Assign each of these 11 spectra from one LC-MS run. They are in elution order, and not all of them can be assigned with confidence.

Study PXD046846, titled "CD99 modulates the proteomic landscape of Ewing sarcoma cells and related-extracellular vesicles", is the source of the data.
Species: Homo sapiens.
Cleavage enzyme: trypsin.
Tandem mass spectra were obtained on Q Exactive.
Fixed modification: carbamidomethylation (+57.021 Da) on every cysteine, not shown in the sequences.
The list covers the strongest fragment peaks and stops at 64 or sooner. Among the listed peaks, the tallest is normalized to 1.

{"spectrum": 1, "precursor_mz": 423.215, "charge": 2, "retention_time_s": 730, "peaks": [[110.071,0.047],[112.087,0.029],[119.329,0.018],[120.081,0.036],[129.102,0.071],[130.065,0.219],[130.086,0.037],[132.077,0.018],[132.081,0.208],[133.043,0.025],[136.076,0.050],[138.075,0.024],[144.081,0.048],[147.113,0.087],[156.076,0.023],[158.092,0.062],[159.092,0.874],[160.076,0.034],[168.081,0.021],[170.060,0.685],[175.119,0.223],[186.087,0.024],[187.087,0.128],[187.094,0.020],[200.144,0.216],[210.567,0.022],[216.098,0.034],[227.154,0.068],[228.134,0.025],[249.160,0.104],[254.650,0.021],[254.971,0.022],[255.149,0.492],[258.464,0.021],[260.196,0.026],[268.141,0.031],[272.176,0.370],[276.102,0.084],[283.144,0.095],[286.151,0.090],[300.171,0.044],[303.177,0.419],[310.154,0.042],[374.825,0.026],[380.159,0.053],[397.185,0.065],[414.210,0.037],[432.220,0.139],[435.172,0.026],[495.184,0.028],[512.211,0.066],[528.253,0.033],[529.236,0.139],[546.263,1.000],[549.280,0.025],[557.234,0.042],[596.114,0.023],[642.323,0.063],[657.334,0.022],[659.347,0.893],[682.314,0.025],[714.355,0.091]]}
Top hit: WIADGQR (prob. 65%) or none of these (prob. 35%)
Measured neutral mass: 844.415 Da
Matched peaks:
ion	m/z
y1 +R	175.119
y2 +Q	303.177
y5 +ADG	546.263
y6 +I	659.347
b2 +WI	300.171
y1-17	158.092
y2-17	286.151
y5-18	528.253
y5-17	529.236
y6-17	642.323
a2	272.176
parent-18^2	414.210
internal GQ	186.087
imm(R-17)	112.087
imm(W)	159.092

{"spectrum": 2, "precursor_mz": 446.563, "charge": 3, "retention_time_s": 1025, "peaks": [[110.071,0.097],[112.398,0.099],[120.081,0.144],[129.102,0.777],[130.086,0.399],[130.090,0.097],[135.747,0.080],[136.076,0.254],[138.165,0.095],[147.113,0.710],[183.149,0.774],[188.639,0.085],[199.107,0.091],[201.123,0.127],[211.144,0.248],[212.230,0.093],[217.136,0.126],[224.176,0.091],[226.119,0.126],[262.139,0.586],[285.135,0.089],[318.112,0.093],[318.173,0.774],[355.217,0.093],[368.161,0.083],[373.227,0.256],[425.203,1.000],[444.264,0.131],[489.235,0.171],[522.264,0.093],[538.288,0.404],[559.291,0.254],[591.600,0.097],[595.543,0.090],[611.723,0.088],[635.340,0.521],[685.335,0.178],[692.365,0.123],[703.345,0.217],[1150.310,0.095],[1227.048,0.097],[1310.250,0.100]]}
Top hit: KIMADSGPIYDK (prob. 99%)
From protein: Thrombospondin-1 (THBS1, P07996) | Protein's organism: Homo sapiens | Measured neutral mass: 1336.667 Da
Matched peaks:
ion	m/z
y1 +K	147.113
y2 +D	262.139
y3 +Y	425.203
y4 +I	538.288
y5 +P	635.340
y5^2	318.173
y6 +G	692.365
b3 +KIM	373.227
b4 +A	444.264
b5 +D	559.291
b7 +SG	703.345
y1-18	129.102
y1-17	130.086
b2-18	224.176
b3-18	355.217
b7-18	685.335
internal PI-28	183.149
internal PI	211.144
internal MAD	318.112
internal PIYD	489.235
imm(Y)	136.076

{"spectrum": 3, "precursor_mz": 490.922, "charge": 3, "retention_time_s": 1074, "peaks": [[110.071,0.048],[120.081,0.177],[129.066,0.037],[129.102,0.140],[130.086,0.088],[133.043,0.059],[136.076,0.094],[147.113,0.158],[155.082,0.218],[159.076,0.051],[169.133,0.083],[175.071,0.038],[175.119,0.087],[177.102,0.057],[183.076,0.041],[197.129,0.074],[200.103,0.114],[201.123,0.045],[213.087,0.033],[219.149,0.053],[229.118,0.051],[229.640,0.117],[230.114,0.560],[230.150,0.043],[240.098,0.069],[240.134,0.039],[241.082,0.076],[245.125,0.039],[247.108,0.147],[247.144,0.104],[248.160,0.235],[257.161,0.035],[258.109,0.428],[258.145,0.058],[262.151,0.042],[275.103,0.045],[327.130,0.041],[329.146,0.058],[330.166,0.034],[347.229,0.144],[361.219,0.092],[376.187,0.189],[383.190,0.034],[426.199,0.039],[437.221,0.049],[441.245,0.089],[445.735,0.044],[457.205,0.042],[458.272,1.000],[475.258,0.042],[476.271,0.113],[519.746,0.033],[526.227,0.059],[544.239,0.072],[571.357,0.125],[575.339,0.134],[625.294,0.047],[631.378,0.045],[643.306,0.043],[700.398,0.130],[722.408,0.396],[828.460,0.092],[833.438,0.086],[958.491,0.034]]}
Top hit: EQQASGQQKLPEK (prob. 60%) or TGVSEFLLM(ox)EVTK isolated at M+1 (prob. 20%) or none of these (prob. 20%)
Another sequence also explains some of the peaks.
Measured neutral mass: 1469.744 Da
Matched peaks (top candidate):
ion	m/z
y1 +K	147.113
b2 +EQ	258.109
b4 +QA	457.205
b5 +S	544.239
y1-18	129.102
y1-17	130.086
y2-18	258.145
b2-18	240.098
b2-17	241.082
b5-18	526.227
a2	230.114

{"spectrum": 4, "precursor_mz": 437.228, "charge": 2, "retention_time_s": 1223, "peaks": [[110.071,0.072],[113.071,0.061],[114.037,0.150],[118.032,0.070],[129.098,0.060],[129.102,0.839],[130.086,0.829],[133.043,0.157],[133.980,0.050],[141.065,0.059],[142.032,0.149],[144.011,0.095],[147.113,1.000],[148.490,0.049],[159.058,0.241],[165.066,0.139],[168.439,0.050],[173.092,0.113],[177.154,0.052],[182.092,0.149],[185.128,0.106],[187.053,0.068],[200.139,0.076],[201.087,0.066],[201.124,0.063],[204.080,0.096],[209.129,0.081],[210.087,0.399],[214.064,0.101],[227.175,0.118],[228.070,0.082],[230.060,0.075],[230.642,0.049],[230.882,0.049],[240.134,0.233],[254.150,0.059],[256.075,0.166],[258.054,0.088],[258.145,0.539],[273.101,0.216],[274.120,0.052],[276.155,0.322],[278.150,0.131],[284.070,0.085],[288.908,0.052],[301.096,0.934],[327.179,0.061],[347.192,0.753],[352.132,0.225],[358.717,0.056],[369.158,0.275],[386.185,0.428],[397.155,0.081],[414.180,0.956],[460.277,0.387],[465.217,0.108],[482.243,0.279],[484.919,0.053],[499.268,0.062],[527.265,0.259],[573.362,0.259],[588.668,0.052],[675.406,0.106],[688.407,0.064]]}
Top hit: none found
Measured neutral mass: 872.441 Da

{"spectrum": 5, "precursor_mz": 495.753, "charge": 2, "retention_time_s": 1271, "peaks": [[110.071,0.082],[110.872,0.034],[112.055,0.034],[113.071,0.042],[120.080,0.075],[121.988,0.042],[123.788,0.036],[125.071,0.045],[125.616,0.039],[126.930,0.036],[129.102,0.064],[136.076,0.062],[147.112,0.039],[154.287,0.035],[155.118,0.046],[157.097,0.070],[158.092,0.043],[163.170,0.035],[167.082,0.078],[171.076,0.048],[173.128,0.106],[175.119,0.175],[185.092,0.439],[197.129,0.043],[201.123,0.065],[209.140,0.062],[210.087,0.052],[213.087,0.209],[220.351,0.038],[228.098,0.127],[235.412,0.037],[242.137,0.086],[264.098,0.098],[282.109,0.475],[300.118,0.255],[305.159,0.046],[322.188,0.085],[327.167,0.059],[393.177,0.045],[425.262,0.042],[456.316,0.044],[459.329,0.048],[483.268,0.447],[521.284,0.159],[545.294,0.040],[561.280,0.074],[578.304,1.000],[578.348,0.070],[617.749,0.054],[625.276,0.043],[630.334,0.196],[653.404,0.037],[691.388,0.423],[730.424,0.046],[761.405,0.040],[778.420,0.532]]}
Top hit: DPSLGAQFR (prob. 99%)
From protein: A disintegrin and metalloproteinase with thrombospondin motifs 13 (ADAMTS13, Q76LX8) | Protein's organism: Homo sapiens | Measured neutral mass: 989.491 Da
Matched peaks:
ion	m/z
y1 +R	175.119
y2 +F	322.188
y4 +AQ	521.284
y5 +G	578.304
y6 +L	691.388
y7 +S	778.420
b2 +DP	213.087
b3 +S	300.118
y1-17	158.092
y2-17	305.159
y5-17	561.280
b3-18	282.109
a2	185.092
internal SL-28	173.128
internal SL	201.123
imm(F)	120.080

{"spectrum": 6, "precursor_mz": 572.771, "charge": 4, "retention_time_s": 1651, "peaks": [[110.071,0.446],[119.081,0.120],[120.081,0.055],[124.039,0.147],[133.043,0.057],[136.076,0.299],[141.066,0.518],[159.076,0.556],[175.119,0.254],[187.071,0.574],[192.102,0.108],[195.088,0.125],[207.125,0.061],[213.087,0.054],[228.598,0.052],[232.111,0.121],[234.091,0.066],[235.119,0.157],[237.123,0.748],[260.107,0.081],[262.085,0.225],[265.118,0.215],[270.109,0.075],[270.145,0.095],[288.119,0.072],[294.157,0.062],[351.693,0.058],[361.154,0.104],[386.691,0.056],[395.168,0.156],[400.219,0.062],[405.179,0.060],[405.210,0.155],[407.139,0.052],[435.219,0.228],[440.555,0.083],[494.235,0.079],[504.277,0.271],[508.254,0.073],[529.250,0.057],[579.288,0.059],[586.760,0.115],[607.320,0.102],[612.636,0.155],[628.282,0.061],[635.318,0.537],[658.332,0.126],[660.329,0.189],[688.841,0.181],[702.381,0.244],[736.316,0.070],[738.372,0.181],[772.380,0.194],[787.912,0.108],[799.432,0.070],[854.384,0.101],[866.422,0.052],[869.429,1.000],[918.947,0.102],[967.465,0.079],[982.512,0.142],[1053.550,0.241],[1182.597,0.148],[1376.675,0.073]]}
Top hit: unknown
Measured neutral mass: 2287.055 Da

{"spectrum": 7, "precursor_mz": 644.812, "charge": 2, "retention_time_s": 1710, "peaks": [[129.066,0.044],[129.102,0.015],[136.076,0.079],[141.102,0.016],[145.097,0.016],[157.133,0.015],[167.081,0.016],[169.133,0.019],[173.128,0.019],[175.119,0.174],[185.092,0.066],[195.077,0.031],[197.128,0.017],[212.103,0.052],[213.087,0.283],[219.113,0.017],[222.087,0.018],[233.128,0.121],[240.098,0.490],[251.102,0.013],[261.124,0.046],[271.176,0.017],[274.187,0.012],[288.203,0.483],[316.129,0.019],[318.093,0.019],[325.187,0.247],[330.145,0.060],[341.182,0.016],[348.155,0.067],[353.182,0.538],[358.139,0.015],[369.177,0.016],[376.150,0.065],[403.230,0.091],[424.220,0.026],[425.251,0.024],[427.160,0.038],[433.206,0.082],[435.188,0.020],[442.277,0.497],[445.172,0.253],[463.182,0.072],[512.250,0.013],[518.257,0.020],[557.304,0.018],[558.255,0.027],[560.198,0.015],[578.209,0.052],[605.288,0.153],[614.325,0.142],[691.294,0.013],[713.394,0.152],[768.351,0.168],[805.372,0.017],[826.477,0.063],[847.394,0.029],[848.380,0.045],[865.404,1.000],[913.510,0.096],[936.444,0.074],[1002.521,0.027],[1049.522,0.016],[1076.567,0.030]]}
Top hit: (pyro)-QQLAPYSDDLR (prob. 99%)
From protein: Apolipoprotein A-I (APOA1, P15497) | Protein's organism: Bos taurus | Measured neutral mass: 1287.609 Da
Matched peaks:
ion	m/z
y1 +R	175.119
y2 +L	288.203
y3 +D	403.230
y4 +D	518.257
y5 +S	605.288
y6 +Y	768.351
y7 +P	865.404
y7^2	433.206
y8 +A	936.444
y9 +L	1049.522
b2 +(pyro)-QQ	240.098
b3 +L	353.182
b4 +A	424.220
y2-17	271.176
y7-18	847.394
y7-17	848.380
b2-18	222.087
a2	212.103
a3	325.187
internal PY-28	233.128
internal YS	251.102
internal PY	261.124
internal SDD	318.093
internal PYS-18	330.145
internal PYS	348.155
internal PYSD	463.182
internal PYSDD	578.209
internal PYSDDL	691.294
imm(Y)	136.076

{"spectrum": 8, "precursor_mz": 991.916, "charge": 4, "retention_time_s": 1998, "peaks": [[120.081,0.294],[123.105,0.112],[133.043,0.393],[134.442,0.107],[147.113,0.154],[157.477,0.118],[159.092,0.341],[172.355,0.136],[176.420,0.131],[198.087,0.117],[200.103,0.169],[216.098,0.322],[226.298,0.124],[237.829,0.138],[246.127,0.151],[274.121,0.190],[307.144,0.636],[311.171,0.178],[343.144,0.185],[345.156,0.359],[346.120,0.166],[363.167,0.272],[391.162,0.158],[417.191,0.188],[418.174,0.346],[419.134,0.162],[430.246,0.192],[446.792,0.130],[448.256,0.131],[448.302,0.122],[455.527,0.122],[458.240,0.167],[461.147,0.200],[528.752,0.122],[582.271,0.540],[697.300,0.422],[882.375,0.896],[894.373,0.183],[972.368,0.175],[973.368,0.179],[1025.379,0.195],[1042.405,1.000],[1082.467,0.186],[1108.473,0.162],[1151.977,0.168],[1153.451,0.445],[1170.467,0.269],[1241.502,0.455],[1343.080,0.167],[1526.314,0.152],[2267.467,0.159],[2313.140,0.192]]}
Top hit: no peptide assigned
Measured neutral mass: 3963.635 Da

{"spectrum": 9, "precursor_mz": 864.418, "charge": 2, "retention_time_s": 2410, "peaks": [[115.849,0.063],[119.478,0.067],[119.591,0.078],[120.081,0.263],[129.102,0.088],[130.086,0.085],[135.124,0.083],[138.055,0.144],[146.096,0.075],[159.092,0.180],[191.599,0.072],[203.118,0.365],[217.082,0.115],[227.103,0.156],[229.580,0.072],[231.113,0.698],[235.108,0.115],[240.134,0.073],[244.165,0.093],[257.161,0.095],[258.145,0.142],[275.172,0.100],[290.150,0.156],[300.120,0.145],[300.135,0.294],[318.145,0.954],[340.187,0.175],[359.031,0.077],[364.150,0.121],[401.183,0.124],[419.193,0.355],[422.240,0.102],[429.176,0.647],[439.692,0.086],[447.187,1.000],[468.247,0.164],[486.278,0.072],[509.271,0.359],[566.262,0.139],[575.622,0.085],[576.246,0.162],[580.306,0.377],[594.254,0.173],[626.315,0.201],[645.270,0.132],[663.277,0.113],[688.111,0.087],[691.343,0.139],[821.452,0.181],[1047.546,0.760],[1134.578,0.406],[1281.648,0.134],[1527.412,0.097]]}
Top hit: no reliable match
Measured neutral mass: 1726.821 Da

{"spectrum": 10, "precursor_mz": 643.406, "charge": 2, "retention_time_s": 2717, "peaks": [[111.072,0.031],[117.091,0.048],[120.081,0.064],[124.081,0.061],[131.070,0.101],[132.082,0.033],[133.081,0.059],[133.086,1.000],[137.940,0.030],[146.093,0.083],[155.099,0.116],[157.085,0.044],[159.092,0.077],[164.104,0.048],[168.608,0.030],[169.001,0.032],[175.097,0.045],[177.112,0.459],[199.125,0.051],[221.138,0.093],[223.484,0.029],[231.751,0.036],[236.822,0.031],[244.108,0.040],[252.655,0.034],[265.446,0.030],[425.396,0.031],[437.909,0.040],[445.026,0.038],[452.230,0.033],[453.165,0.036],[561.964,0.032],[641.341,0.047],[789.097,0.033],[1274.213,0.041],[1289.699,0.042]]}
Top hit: no confident match
Measured neutral mass: 1284.797 Da

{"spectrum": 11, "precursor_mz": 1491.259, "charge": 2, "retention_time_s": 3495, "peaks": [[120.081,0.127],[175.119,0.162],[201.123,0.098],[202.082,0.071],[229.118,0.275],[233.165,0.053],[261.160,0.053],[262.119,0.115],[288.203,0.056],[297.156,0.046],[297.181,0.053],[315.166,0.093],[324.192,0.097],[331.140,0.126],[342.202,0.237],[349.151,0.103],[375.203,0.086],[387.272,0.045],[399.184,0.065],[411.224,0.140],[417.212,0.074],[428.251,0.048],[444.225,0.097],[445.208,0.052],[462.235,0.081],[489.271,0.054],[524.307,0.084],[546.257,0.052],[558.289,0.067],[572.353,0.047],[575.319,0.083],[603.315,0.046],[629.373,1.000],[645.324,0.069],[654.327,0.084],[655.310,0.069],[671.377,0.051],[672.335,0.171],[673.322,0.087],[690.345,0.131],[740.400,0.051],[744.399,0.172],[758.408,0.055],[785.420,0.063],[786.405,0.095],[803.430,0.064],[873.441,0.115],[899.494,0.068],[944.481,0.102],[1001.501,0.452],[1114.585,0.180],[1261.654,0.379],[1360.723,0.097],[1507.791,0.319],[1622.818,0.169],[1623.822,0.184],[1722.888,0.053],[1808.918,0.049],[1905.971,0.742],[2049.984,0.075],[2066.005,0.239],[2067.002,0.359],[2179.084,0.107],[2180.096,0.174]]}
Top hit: EVIFNSLLCPSVDFVFLGAEDGGQVLR (prob. 99%)
From protein: Alpha-2-macroglobulin (A2M, Q7SIH1) | Protein's organism: Bos taurus | Measured neutral mass: 2980.503 Da
Matched peaks:
ion	m/z
y1 +R	175.119
y2 +L	288.203
y3 +V	387.272
y5 +GQ	572.353
y6 +G	629.373
y7 +D	744.399
y8 +E	873.441
y9 +A	944.481
y10 +G	1001.501
y11 +L	1114.585
y12 +F	1261.654
y13 +V	1360.723
y14 +F	1507.791
y15 +D	1622.818
y17 +SV	1808.918
y18 +P	1905.971
y19 +C	2066.005
y20 +L	2179.084
b2 +EV	229.118
b3 +I	342.202
b4 +F	489.271
b5 +N	603.315
b6 +S	690.345
b7 +L	803.430
b3-18	324.192
b6-18	672.335
b6-17	673.322
b7-18	785.420
b7-17	786.405
b8-17	899.494
a2	201.123
a5	575.319
internal NS	202.082
internal IF-28	233.165
internal IF	261.160
internal FN	262.119
internal NSL-18	297.156
internal NSL	315.166
internal FNS-18	331.140
internal FNS	349.151
internal IFN	375.203
internal PSVD	399.184
internal NSLL	428.251
internal IFNS	462.235
internal PSVDF	546.257
internal PSVDFV	645.324
imm(F)	120.081
y15 iso1	1623.822
y19 iso1	2067.002
y20 iso1	2180.096